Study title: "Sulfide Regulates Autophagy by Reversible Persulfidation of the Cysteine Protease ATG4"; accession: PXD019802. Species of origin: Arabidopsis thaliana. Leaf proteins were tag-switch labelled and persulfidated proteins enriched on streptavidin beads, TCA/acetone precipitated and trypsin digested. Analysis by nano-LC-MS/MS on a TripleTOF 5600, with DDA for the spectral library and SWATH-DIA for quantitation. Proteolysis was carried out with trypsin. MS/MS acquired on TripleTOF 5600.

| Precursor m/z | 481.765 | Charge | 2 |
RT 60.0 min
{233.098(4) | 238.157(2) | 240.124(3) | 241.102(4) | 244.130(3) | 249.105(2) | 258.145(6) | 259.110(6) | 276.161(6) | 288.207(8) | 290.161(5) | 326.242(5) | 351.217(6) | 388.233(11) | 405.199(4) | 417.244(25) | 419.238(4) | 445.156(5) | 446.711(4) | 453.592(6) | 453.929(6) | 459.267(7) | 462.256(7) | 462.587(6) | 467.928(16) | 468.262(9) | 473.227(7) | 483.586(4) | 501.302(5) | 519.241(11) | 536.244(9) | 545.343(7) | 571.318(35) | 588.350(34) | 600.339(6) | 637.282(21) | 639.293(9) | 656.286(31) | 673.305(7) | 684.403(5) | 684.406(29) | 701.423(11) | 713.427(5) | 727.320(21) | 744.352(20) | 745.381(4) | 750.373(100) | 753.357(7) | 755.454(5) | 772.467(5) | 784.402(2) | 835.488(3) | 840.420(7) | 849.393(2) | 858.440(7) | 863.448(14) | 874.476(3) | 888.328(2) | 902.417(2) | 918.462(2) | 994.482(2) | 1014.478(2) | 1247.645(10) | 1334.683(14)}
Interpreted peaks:
y3	405.20
y4	536.24
y5	637.28
y6	750.37
y7	863.45
b3	326.24
y2-H2O	258.15
Candidate peptides:
1. VLLTMEEK - 0.99
Theoretical neutral mass: 961.5154 Da | Matched intensity: 25% | Bond coverage: 5 of 7 | Residues whose order the peaks leave open: E6-K8